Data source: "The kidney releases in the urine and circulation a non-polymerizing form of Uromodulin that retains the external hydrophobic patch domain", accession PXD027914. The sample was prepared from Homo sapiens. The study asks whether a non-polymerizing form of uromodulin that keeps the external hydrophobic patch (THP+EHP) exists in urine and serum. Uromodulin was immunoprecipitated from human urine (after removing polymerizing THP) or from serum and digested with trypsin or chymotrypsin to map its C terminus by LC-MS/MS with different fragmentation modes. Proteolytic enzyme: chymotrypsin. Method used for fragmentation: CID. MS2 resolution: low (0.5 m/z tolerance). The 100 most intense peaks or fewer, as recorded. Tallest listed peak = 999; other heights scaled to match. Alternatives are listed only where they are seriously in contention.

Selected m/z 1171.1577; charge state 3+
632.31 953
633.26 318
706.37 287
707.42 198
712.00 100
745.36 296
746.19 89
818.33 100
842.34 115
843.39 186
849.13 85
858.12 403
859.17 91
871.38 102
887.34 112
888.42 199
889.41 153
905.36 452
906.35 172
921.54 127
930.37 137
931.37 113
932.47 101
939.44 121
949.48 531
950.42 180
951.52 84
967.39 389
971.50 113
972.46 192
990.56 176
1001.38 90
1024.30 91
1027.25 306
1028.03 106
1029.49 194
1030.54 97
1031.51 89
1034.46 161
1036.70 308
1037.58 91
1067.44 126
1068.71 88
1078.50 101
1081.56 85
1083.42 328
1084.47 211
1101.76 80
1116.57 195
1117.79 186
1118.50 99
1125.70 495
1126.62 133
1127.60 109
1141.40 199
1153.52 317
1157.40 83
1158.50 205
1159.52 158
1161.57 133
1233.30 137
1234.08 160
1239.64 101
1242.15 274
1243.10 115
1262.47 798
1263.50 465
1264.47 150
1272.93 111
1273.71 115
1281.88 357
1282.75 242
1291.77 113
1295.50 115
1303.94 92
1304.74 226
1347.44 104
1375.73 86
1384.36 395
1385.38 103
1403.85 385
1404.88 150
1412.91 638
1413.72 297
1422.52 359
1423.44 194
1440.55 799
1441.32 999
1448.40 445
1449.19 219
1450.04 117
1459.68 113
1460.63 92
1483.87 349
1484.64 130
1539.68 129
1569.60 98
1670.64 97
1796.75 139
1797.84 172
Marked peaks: 905.36 y7; 1034.46 y8 +E; 1262.47 y10 +PM; 1422.52 y11 +C[Carbamidomethyl]; 1569.60 y12 +F; 1670.64 y13 +T; 1242.15 y19++; 1291.77 y20++ +V; 1412.91 y23++ +GGQ; 1448.40 y24++ +A; 1483.87 y25++ +A; 930.37 b10; 1029.49 b11 +V; 1158.50 b12 +E; 921.54 b17++; 1125.70 b20++ +TFC[Carbamidomethyl]; 1239.64 b22++ +PM; 887.34 y7-H2O; 745.36 y6 or b8; 1384.36 y22++ or b24++; 906.35 y7 isotope; 1030.54 b11 isotope; 1159.52 b12 isotope; 1263.50 y10 isotope; 1423.44 y11 isotope
Putative peptide: VSAC[Carbamidomethyl]QAAGGQVEPWRN[Deamidated]ETFC[Carbamidomethyl]PMEC[Carbamidomethyl]PQNSHY (85%)
Theoretical neutral mass: 3510.4486 Da
Precursor error: +0.8 ppm
Intensity explained: 32%
Species: Homo sapiens
Observed mass: 3510.451 Da